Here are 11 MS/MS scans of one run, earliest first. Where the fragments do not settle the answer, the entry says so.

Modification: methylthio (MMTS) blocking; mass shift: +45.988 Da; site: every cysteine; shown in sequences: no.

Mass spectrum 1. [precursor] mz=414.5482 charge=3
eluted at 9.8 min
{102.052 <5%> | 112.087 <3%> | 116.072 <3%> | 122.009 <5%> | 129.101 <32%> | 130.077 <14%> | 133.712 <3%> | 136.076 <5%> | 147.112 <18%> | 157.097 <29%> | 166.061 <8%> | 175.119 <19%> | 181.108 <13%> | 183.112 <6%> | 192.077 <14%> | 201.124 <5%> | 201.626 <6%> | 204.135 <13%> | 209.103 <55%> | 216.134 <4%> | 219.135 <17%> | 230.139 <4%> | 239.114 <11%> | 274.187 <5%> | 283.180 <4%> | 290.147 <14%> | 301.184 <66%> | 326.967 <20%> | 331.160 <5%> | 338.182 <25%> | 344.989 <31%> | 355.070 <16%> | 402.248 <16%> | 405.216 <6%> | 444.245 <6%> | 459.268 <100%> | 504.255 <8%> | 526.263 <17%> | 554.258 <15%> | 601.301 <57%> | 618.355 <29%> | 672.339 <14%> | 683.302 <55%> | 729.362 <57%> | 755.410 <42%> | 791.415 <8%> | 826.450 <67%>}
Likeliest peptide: THVSEEVGGAVR with an M+1 precursor
Confidence in the match: 0.99
Annotation:
175.119	y1
274.187	y2
402.248	y4
201.626	y4^2+
459.268	y5
230.139	y5^2+
239.114	b2
338.182	b3
554.258	b5
683.302	b6
526.263	a5
112.087	immonium R-NH3

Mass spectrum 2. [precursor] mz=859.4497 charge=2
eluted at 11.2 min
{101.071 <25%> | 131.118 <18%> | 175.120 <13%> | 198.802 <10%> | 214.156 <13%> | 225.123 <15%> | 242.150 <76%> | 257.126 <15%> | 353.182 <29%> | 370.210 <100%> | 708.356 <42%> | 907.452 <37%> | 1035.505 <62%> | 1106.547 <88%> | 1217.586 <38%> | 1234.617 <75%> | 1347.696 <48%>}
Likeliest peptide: IQQLQAQQASQSGTTK with an M+1 precursor
Confidence in the match: 0.90
Annotation:
708.356	y7
907.452	y9
1035.505	y10
1106.547	y11
1234.617	y12
1347.696	y13
242.150	b2
370.210	b3
1217.586	y12-NH3
225.123	b2-NH3
353.182	b3-NH3
214.156	a2
257.126	internal-QQ
101.071	immonium Q

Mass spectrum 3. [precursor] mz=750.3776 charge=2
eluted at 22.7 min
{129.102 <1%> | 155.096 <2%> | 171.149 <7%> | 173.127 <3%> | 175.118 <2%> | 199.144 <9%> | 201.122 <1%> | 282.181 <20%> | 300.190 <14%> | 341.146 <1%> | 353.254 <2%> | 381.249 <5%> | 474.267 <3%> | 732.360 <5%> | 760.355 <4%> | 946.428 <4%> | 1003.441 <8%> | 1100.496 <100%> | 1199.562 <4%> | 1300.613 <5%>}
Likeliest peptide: VVTVPGGEGNDEVAR with an M+1 precursor
Confidence in the match: 0.99
Annotation:
175.118	y1
474.267	y4
760.355	y7
946.428	y9
1003.441	y10
1100.496	y11
1199.562	y12
1300.613	y13
199.144	b2
300.190	b3
282.181	b3-H2O
381.249	b4-H2O
171.149	a2
173.127	internal-VT-CO
201.122	internal-VT
341.146	internal-PGGE

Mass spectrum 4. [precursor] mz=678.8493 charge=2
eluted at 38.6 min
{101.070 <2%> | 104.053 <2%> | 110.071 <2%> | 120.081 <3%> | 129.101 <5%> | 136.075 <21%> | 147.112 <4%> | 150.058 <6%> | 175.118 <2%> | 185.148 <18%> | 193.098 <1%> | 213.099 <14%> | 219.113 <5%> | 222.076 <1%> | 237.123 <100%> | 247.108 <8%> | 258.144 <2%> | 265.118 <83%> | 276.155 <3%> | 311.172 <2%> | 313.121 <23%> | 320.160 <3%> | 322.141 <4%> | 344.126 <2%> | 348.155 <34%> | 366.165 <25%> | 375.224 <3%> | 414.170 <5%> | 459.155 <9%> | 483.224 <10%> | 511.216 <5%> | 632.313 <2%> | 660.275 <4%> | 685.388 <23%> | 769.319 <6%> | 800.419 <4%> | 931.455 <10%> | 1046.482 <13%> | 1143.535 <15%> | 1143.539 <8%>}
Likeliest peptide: LVPDMDPNVVEK with an M+1 precursor
Confidence in the match: 0.99
Annotation:
147.112	y1
276.155	y2
375.224	y3
685.388	y6
800.419	y7
931.455	y8
1046.482	y9
1143.535	y10
129.101	y1-H2O
258.144	y2-H2O
104.053	immonium M

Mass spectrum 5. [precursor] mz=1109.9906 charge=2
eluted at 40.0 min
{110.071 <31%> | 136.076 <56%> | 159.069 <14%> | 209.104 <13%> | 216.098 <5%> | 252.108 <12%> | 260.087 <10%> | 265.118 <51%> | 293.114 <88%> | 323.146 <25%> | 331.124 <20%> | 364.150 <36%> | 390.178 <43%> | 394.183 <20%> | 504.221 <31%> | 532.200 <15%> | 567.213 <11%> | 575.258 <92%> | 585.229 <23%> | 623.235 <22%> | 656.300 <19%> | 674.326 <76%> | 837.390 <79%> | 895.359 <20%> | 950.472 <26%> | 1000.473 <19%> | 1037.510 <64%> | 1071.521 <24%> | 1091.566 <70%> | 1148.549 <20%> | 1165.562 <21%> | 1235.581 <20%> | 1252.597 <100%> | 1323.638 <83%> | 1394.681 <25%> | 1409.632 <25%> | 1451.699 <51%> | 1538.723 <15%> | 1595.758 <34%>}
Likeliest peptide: YEASGDGSGAASQSLYVANHAY with an M+1 precursor
Confidence in the match: 0.99
Annotation:
390.178	y3
504.221	y4
575.258	y5
674.326	y6
837.390	y7
950.472	y8
1037.510	y9
1165.562	y10
1252.597	y11
1323.638	y12
1394.681	y13
1451.699	y14
1538.723	y15
1595.758	y16
293.114	b2
364.150	b3
623.235	b6
1148.549	y10-NH3
1235.581	y11-NH3
265.118	a2
209.104	internal-HA
216.098	internal-SQ
252.108	internal-NH
260.087	internal-SGD
323.146	internal-ANH
331.124	internal-ASGD
394.183	internal-ANHA
110.071	immonium H
136.076	immonium Y

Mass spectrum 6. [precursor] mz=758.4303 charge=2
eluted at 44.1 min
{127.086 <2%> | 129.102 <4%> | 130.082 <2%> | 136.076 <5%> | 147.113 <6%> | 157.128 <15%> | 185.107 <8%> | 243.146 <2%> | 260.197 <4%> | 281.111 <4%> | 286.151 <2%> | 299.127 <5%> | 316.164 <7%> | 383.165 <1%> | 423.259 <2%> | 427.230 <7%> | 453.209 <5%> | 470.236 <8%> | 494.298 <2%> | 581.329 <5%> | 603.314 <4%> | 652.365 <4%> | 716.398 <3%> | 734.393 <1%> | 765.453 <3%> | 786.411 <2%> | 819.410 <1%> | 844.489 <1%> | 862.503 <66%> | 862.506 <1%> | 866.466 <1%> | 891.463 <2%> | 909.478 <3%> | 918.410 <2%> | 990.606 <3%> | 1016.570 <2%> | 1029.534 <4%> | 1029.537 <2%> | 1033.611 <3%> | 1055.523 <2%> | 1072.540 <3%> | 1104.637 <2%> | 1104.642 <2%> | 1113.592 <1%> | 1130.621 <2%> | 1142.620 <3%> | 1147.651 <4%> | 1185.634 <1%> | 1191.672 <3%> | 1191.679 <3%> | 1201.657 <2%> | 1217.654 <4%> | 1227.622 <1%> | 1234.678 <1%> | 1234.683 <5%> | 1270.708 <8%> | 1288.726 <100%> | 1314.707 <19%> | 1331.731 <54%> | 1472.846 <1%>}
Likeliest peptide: AIPSNK(carb)PLASAYIK
Confidence in the match: 0.90
Annotation:
147.113	y1
260.197	y2
423.259	y3
494.298	y4
581.329	y5
652.365	y6
765.453	y7
862.503	y8
1033.611	y9
1147.651	y10
1234.678	y11
1331.731	y12
129.102	y1-H2O
844.489	y8-H2O
1016.570	y9-NH3
1130.621	y10-NH3
1217.654	y11-NH3
1314.707	y12-NH3
286.151	internal-NK(carb)
470.236	internal-PSNK(carb)
603.314	internal-PLASAY
136.076	immonium Y

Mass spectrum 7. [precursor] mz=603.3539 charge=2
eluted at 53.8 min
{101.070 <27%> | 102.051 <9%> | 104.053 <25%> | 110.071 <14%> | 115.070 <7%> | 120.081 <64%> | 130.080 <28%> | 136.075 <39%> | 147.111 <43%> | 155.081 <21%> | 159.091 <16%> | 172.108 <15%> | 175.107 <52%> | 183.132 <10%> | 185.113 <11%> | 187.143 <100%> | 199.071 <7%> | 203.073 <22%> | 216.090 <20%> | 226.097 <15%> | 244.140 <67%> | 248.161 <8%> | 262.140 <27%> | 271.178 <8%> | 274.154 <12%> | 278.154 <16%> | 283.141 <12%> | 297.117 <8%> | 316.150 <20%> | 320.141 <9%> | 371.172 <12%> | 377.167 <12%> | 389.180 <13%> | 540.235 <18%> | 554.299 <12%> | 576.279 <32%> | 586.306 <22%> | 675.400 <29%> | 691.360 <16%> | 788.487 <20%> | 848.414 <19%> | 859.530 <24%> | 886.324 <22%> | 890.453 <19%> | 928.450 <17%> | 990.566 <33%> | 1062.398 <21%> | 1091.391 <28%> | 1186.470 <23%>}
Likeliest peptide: TIMALGSIAVTK with an M+1 precursor
Confidence in the match: 0.99
Annotation:
147.111	y1
248.161	y2
675.400	y7
788.487	y8
859.530	y9
990.566	y10
187.143	a2
104.053	immonium M

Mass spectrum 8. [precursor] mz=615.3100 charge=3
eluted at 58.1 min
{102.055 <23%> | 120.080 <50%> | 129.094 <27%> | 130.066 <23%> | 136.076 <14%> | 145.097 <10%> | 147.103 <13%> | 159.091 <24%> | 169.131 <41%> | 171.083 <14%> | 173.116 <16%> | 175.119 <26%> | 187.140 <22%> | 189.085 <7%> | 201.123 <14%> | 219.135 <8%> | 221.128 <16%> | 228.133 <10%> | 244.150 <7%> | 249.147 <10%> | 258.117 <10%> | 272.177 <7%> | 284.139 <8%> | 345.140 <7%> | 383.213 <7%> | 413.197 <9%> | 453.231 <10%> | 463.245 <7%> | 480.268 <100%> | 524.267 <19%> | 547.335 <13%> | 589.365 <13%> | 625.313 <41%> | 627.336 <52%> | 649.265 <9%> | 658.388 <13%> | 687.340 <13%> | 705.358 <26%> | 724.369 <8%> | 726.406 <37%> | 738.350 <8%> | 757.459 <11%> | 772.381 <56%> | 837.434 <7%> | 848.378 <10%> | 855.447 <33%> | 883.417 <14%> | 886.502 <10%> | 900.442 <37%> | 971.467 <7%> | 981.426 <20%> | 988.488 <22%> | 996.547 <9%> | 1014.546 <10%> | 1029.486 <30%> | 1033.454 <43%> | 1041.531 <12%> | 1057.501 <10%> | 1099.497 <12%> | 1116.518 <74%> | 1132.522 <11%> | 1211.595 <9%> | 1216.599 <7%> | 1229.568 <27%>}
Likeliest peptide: KFDLNSPWEVFPAHR with an M+1 precursor
Confidence in the match: 0.90
Annotation:
175.119	y1
383.213	y3
480.268	y4
627.336	y5
726.406	y6
855.447	y7
1041.531	y8
705.358	b6
988.488	b8
1216.599	b10
463.245	y4-NH3
837.434	y7-H2O
687.340	b6-H2O
971.467	b8-NH3
102.055	immonium E
120.080	immonium F
159.091	immonium W

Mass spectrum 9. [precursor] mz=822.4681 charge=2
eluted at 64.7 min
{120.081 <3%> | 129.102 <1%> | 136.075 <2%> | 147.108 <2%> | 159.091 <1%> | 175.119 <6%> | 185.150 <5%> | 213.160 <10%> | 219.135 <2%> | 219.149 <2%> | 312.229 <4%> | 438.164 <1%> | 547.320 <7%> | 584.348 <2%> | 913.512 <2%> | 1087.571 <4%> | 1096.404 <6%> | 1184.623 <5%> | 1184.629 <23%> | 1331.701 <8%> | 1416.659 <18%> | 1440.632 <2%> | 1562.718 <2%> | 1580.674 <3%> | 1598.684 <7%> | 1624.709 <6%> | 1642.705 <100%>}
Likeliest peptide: VLVFPSSSELGPALAR with an M+1 precursor
Confidence in the match: 0.90
Annotation:
175.119	y1
584.348	y6
913.512	y9
1087.571	y11
1184.629	y12
1331.701	y13
213.160	b2
312.229	b3
120.081	immonium F

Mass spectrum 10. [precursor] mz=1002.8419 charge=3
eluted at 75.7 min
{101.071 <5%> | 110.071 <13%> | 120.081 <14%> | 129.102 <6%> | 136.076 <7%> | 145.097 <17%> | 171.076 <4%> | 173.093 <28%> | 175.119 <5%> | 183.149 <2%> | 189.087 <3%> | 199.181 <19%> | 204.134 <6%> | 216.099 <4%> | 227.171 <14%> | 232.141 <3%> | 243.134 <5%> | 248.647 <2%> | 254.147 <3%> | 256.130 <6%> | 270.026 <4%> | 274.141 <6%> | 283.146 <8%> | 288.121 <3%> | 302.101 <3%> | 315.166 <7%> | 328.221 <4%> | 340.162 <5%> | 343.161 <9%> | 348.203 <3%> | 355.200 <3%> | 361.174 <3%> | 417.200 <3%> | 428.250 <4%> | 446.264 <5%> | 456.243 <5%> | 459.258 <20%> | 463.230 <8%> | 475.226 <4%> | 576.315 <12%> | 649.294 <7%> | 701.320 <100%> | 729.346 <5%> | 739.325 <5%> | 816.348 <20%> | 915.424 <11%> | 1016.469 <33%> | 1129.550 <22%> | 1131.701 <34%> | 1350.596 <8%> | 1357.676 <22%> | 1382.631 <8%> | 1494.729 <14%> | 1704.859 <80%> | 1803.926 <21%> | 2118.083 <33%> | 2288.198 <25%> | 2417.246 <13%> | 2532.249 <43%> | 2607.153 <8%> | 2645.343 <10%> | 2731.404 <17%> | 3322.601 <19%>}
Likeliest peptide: TATSLDEGLSQVVPLHDIITVDPENEGR with an M+1 precursor
Confidence in the match: 0.99
Annotation:
175.119	y1
232.141	y2
475.226	y4
701.320	y6
816.348	y7
915.424	y8
1016.469	y9
1129.550	y10
1357.676	y12
1494.729	y13
1704.859	y15
1803.926	y16
2118.083	y19
2288.198	y21
2417.246	y22
2532.249	y23
173.093	b2
274.141	b3
361.174	b4
2645.343	b25
256.130	b3-H2O
343.161	b4-H2O
456.243	b5-H2O
145.097	a2
171.076	internal-TS-H2O
189.087	internal-TS
216.099	internal-SQ
302.101	internal-DEG
315.166	internal-SQV
348.203	internal-PLH
417.200	internal-TSLD
428.250	internal-LSQV
463.230	internal-PLHD
576.315	internal-PLHDI
101.071	immonium Q
110.071	immonium H

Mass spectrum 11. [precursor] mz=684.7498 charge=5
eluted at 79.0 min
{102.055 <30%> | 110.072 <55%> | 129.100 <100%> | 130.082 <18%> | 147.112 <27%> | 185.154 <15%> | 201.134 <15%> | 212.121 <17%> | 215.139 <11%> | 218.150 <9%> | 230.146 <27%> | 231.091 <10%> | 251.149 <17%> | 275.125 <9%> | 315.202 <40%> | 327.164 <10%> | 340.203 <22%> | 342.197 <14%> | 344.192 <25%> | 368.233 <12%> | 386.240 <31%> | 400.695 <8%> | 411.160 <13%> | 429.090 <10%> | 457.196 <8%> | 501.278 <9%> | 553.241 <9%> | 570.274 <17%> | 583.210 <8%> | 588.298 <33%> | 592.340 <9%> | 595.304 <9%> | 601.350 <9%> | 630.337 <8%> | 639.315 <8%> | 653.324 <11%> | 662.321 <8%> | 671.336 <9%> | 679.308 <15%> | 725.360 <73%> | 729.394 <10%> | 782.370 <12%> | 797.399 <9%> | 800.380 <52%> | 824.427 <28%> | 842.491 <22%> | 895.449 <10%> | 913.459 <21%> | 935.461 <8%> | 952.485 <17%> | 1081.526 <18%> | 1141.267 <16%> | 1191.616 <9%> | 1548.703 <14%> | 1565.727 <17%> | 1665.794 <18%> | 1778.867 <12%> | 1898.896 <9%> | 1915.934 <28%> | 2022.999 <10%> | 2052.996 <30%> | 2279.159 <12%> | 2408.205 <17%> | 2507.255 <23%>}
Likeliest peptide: TKNPETEIVEILHHLVQN(deam)NQEQVHSDAPAK
Confidence in the match: 0.70
Next best: TKNPETEIVEILHHLVQ(deam)NNQEQVHSDAPAK, 0.10; TKNPETEIVEILHHLVQNNQEQVHSDAPAK with an M+1 precursor, 0.05
Annotation for the first candidate:
147.112	y1
218.150	y2
315.202	y3
386.240	y4
588.298	y6
725.360	y7
824.427	y8
952.485	y9
1081.526	y10
662.321	y12^2+
1665.794	y15
1778.867	y16
1915.934	y17
639.315	y17^3+
2052.996	y18
2279.159	y20
2408.205	y21
2507.255	y22
230.146	b2
344.192	b3
671.336	b6
800.380	b7
400.695	b7^2+
913.459	b8
935.461	y9-NH3
1548.703	y14-H2O
1898.896	y17-NH3
327.164	b3-NH3
212.121	b4-H2O^2+
653.324	b6-H2O
782.370	b7-H2O
895.449	b8-H2O
251.149	internal-LH
275.125	internal-HH
411.160	internal-HSDA
457.196	internal-PETE
570.274	internal-PETEI
102.055	immonium E
110.072	immonium H

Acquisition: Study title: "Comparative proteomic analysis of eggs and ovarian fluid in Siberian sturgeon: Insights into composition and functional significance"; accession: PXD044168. The sample comes from Acipenser baerii. Protein cleavage by trypsin. Measurements were performed with Orbitrap Exploris 480 as the instrument.